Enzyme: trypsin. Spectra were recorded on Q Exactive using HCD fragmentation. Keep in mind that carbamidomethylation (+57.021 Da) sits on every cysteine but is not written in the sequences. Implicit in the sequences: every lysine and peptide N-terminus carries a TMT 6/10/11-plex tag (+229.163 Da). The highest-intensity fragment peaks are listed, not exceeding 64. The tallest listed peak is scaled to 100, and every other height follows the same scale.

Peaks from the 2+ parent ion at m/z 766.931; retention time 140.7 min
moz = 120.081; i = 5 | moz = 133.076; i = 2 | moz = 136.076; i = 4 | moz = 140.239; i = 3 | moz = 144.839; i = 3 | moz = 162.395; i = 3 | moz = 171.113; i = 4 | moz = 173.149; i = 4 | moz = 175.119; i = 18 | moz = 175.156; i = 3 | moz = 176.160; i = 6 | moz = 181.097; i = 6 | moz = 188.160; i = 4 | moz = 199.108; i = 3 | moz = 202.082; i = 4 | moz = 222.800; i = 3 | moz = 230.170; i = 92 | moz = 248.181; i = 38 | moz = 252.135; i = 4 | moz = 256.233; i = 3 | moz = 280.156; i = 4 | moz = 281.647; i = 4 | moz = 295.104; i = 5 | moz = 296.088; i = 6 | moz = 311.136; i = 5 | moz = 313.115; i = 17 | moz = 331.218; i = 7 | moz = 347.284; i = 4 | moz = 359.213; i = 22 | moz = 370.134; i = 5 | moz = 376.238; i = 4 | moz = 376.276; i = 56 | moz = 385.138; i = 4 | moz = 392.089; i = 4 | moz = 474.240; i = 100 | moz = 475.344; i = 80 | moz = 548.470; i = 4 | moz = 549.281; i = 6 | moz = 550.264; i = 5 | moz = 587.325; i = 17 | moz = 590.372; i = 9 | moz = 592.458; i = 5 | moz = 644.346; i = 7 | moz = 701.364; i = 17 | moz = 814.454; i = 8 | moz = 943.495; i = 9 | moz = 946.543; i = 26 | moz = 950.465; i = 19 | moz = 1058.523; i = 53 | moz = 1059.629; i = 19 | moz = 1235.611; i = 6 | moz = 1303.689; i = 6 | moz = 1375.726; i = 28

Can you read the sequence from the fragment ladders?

A neutral mass of 1531.847 Da follows from the precursor at m/z 766.931 with charge 2+.

y series | from C-terminus | start H2O + H+ (19.018):
y1 376.276: +357.258 = K(+229.16)
y2 475.344: +99.068 = V
y3 590.372: +115.028 = D
y? 946.543: +356.171 = residues left unassigned
y? 1059.629: +113.086 = L/I
Subtract the last y ion from the whole peptide (MH+): 473.23 = a gap that fits D + E, after taking off the terminal +229.16 (order open)

b-ion series, N-terminus onward, starting at 1.007 (a proton):
b1 359.213: +358.206 = E with the terminal +229.16
b2 474.240: +115.027 = D
b3 587.325: +113.085 = L/I
b4 644.346: +57.021 = G
b5 701.364: +57.018 = G
b6 814.454: +113.090 = L/I
b7 943.495: +129.041 = E
b8 1058.523: +115.028 = D
Last b ion to MH+ minus water: 456.32 = a gap that fits K(+229.16) + V (order open)

Sequence matched: EDIGGLEDVK (theoretical mass 1531.850 Da). The masses do not tell L from I, so that choice is not read from the ladders.

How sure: 99%
What each peak is:
int. IG	171.113
intact tag	230.170
a1	331.218
b1	359.213
y1	376.276
b2	474.240
y2	475.344
b3	587.325
y3	590.372
b4	644.346
b5	701.364
b6	814.454
b7	943.495
y7	946.543
b8	1058.523
y8	1059.629